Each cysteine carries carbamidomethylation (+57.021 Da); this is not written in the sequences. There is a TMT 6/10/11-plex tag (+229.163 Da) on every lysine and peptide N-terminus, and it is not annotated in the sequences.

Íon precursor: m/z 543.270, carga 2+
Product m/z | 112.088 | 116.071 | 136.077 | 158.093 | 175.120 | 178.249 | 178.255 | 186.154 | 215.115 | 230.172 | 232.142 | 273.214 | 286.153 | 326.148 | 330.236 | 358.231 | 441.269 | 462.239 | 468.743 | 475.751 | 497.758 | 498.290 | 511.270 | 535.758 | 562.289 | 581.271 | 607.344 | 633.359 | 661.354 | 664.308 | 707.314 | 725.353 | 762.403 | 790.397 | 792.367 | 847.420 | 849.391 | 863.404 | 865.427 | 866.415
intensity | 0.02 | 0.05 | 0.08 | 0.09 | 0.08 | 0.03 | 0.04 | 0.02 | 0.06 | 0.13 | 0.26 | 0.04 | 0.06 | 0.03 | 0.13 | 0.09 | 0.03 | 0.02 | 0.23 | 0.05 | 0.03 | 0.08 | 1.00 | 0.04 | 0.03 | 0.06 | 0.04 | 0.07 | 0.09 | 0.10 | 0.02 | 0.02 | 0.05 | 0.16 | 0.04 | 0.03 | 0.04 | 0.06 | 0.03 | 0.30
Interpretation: QM(ox)GYEGR (99%)
Explained intensity: 66%
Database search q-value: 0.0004
Organism: Desulfitobacterium hafniense
Order not fixed by the main ion series: none
Annotated peaks: [(112.088, "imm. R-NH3"), (136.077, "imm. Y"), (158.093, "y1-NH3+"), (175.120, "y1+"), (215.115, "y2-NH3+"), (230.172, "cleaved tag"), (232.142, "y2+"), (330.236, "a1+"), (358.231, "b1+"), (441.269, "b2-CH4SO+"), (498.290, "b3-CH4SO+"), (511.270, "prec-CH4SO++"), (562.289, "b3+"), (581.271, "y5+"), (661.354, "b4-CH4SO+"), (664.308, "y6-CH4SO+"), (725.353, "b4+"), (790.397, "b5-CH4SO+"), (847.420, "b6-CH4SO+")]

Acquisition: The biological source of the sample is Desulfitobacterium hafniense DCB-2. The digestion used trypsin. Tandem mass spectra were obtained on Orbitrap Fusion Lumos by means of HCD fragmentation.